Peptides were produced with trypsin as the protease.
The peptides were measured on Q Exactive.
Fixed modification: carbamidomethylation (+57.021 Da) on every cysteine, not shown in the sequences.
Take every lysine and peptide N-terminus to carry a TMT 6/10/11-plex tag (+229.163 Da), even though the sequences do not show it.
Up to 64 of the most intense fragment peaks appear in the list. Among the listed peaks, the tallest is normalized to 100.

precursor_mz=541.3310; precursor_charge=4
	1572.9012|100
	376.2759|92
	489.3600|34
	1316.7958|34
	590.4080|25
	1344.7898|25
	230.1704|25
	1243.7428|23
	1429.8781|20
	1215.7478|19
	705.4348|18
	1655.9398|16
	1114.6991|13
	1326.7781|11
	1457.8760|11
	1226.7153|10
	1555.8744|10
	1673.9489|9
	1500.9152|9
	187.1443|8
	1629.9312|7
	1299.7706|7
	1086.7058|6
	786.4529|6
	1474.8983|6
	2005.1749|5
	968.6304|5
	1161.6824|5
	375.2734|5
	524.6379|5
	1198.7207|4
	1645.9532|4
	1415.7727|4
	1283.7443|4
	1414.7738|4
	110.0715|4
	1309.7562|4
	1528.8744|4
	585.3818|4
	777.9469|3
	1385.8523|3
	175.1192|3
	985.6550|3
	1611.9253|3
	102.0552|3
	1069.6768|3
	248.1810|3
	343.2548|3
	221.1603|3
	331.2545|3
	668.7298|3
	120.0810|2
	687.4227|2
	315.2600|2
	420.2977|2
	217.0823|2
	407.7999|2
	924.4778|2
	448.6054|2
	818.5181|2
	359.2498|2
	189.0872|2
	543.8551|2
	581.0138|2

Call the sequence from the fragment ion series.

Precursor neutral mass is 2161.295 Da (m/z 541.3310, charge state 4+).

y-ion ladder, read starting at the C-terminus, from H2O plus a proton (19.018):
y1 376.2759: +357.2581 = K(+229.16)
y2 489.3600: +113.0841 = L/I
y3 590.4080: +101.0480 = T
y4 705.4348: +115.0268 = D
y5 818.5181: +113.0833 = L/I
From the end of the y ladder to the whole peptide (MH+): 1343.78 = a stretch of undetermined residues

b series, N-terminal residue first, counted from a proton (1.007):
b1 343.2548: +342.2475 = L/I with the terminal +229.16
b(n) 985.6550: +642.4002 = a stretch of undetermined residues
b(n) 1114.6991: +129.0441 = E
b(n) 1243.7428: +129.0437 = E
b(n) 1344.7898: +101.0470 = T
b(n) 1457.8760: +113.0862 = L/I
b(n) 1572.9012: +115.0252 = D
b(n) 1673.9489: +101.0477 = T
What remains between the final b ion and the whole peptide (MH+, less water)? 470.34 = possibly K(+229.16) + L/I (order not shown)

These steps get as far as L(642.4002 Da)EETLDTLK, leaving the gaps open. L stands for leucine or isoleucine, which have the same mass.

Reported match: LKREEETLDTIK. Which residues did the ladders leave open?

K[TMT6plex]RE accounts for the 642.4002 gap (calc. 642.402).
Whole peptide: calculated 2161.293 Da, measured 2161.295.

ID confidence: very high, 99%
Ion assignments:
Imm-E 102.0552
internal DT-CO 189.0872
internal DT 217.0823
tag ion 230.1704
a(1) 315.2600
b(1) 343.2548
y(1)-NH3 359.2498
y(1) 376.2759
b(3)-NH3^2+ 420.2977
y(2) 489.3600
y(3) 590.4080
y(4)-H2O 687.4227
y(4) 705.4348
b(9)-H2O^2+ 777.9469
y(5) 818.5181
b(4)-NH3 968.6304
b(4) 985.6550
a(5) 1086.7058
b(5) 1114.6991
a(6) 1215.7478
b(6)-NH3 1226.7153
b(6) 1243.7428
a(7) 1316.7958
b(7)-H2O 1326.7781
b(7) 1344.7898
a(8) 1429.8781
b(8) 1457.8760
b(9)-NH3 1555.8744
b(9) 1572.9012
a(10) 1645.9532
b(10)-H2O 1655.9398
b(10) 1673.9489